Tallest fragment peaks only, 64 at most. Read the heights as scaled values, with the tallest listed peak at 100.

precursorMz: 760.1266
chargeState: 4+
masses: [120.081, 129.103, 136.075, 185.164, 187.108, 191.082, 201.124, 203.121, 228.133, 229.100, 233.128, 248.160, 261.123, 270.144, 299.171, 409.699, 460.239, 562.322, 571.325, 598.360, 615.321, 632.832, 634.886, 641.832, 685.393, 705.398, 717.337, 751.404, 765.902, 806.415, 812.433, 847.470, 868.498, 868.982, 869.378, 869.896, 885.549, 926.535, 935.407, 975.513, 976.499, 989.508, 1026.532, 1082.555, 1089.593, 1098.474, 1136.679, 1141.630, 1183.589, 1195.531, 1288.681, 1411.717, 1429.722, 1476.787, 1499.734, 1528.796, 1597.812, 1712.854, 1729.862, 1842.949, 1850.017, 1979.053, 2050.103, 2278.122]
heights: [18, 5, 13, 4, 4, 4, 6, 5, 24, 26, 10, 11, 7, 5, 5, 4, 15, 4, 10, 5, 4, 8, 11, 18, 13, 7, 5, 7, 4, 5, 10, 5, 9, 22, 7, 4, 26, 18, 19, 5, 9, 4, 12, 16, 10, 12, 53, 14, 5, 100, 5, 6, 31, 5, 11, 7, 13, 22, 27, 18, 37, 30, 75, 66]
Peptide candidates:
1) VLHDSSKDSITVFVSNLPYSMQEPDTK - 0.99
Mods: none; Molecular formula: C133H209N33O46S; Calculated monoisotopic mass: 3036.4750 Da; Precursor error: +0.7 ppm; Bond coverage: 13 of 26; Protein: Spliceosome associated factor 3, U4/U6 recycling protein (SART3, Q15020); Location: 695-721; Protein's organism: Homo sapiens; Precursor neutral mass: 3036.477 Da
What each peak is:
y2 248.160
y4 460.239
y6 717.337
y8 935.407
y9 1098.474
y10 1195.531
b4^2+ 233.128
b10 1082.555
b11 1183.589
b12^2+ 641.832
b13 1429.722
b14 1528.796
b16 1729.862
b17 1842.949
y1-H2O 129.103
y15-NH3^2+ 869.896
b12-H2O^2+ 632.832
b13-H2O 1411.717
b15-H2O 1597.812
b16-NH3 1712.854
a2 185.164
immonium F 120.081
immonium Y 136.075

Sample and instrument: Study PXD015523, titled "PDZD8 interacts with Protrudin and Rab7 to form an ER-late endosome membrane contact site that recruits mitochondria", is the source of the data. Taxonomy: Homo sapiens. Conditions of this sample: strain: HCT116; material: cells; treatment: DSP crosslinking; extract: immunoprecipitation, on-bead tryptic digest. Digestion enzyme: trypsin. Acquisition instrument: Q Exactive Plus. Multiply charged fragments may be listed at their singly charged m/z, since the data were charge-deconvoluted.